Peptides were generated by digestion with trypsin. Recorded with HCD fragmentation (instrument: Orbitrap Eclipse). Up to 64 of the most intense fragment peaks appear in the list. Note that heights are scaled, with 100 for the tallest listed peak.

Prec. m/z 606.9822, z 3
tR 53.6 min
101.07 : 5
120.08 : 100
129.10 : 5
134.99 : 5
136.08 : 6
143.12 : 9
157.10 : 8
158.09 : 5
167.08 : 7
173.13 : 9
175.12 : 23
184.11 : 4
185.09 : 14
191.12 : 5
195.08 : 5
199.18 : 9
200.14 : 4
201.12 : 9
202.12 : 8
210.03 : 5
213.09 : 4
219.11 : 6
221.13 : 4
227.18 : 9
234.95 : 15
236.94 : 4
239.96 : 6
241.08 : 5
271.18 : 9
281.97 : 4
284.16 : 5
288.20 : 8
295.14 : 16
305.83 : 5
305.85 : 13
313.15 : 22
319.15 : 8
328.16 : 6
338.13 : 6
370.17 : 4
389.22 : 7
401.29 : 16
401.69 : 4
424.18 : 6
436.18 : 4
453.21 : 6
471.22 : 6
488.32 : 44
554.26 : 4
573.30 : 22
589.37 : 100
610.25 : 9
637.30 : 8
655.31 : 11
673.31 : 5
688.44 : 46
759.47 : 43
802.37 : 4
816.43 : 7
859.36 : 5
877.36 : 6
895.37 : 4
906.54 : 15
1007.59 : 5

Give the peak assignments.
- Imm-Q, 101.07
- Imm-F, 120.08
- int. PS-CO, 157.10
- y1-NH3, 158.09
- int. PS-H2O, 167.08
- int. VT-CO, 173.13
- y1, 175.12
- int. PS, 185.09
- int. FA-CO, 191.12
- int. IL-CO, 199.18
- int. VT, 201.12
- a2, 213.09
- int. FA, 219.11
- int. IL, 227.18
- b2, 241.08
- y2-NH3, 271.18
- y2, 288.20
- int. PSQ-H2O, 295.14
- int. PSQ, 313.15
- b3, 338.13
- int. PSQG, 370.17
- y3, 401.29
- int. PSQGT, 471.22
- y4, 488.32
- y5, 589.37
- b6, 610.25
- y6, 688.44
- y7, 759.47
- b9-H2O, 895.37
- y8, 906.54
- y9, 1007.59

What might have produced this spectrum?
[Gln->pyro-Glu]-QEPSQGTTTFAVTSILR
Probability correct: 99%
Runners-up: none

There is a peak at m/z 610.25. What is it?
m/z 610.25 is assigned as b6, that is, the first 6 residues (QEPSQG), charge 1+.

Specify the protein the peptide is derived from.
Immunoglobulin heavy constant alpha 1 (IGHA1, P01876), residues 283 to 299.

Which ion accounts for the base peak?
m/z 589.37 is identified as y5, representing the last 5 residues (TSILR), charge 1+.